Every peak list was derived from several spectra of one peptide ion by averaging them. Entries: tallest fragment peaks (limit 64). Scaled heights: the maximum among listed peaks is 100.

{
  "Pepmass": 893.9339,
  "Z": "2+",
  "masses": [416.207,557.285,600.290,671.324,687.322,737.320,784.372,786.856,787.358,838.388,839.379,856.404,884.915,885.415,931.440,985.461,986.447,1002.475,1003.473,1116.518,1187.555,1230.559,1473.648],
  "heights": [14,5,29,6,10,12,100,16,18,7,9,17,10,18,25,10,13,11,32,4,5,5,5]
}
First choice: LTVGGENNAFPSPSPDGK
Confidence: almost certain
Cleavages seen: 10 of 17; Order taken from the database: L1-T2, G4-E6, P13-S14, P15-K18
Fragment matches: 416.207 y4, 557.285 b6, 600.290 y6, 671.324 b7, 687.322 y7, 737.320 y15^2, 784.372 y8, 786.856 y16^2, 787.358 y16^2 iso1, 838.388 b9-H2O, 839.379 b9-NH3, 856.404 b9, 884.915 precursor-H2O^2, 885.415 precursor-NH3^2, 931.440 y9, 985.461 b10-H2O, 986.447 b10-NH3, 1002.475 y10, 1003.473 b10, 1116.518 y11, 1187.555 b12, 1230.559 y12, 1473.648 y15

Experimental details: Species of origin: Zea mays. Fragment ions were generated by CID.